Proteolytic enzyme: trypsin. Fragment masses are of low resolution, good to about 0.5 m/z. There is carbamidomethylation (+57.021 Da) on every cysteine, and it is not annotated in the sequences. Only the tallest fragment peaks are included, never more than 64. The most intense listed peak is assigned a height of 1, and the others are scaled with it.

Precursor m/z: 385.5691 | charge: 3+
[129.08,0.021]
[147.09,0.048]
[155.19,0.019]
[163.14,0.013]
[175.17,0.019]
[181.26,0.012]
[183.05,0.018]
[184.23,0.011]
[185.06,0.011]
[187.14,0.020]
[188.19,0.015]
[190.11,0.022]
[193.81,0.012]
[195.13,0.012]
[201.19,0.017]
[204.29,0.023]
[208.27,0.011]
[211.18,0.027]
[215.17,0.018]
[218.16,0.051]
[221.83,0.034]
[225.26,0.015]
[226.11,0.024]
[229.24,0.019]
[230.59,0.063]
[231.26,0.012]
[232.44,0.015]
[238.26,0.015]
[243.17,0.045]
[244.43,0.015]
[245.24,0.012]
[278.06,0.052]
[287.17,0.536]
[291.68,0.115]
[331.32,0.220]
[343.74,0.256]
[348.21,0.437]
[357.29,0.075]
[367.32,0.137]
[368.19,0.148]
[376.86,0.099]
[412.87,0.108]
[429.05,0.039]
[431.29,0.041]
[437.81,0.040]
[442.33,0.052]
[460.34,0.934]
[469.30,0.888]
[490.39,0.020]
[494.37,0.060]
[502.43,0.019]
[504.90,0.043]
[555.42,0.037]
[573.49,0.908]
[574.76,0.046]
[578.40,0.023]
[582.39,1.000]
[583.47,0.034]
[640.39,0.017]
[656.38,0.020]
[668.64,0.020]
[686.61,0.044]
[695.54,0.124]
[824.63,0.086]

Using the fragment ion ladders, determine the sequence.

Precursor: m/z 385.5691; charge: 3+; neutral mass: 1153.685 Da.

In the y series, reading runs from the C-terminus and begins at water plus a proton (19.018):
y1 147.09: +128.07 = K/Q
y2 218.16: +71.07 = A
y3 331.32: +113.16 = L/I
y4 460.34: +129.02 = E
y5 573.49: +113.15 = L/I
y6 686.61: +113.12 = L/I
From the last y ion up to MH+: 468.08 = a gap that this step does not resolve

Reading the b ions from the N-terminus, with a proton (1.007) as the start:
b? 582.39: +581.38 = a gap that this step does not resolve
b? 695.54: +113.15 = L/I
b? 824.63: +129.09 = E
Step from the last b ion to MH+ less water: 312.05 = maybe R + R

From these steps alone: (468.08 Da)LLELA(K/Q). Mass does not tell L from I, so L stands for either.

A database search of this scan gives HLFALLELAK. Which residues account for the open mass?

HLFA accounts for the 468.08 gap (calc. 468.249).
Its calculated mass is 1153.686 Da, and the precursor gives 1153.685.

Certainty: 0.99
Annotation: 147.09 y1, 218.16 y2, 331.32 y3, 460.34 y4, 573.49 y5, 287.17 y5(2+), 686.61 y6, 343.74 y6(2+), 582.39 b5, 291.68 b5(2+), 695.54 b6, 348.21 b6(2+), 824.63 b7, 412.87 b7(2+), 504.90 b9(2+), 129.08 y1-H2O, 442.33 y4-H2O, 555.42 y5-H2O, 469.30 b4 or b8(2+), 583.47 b5 13C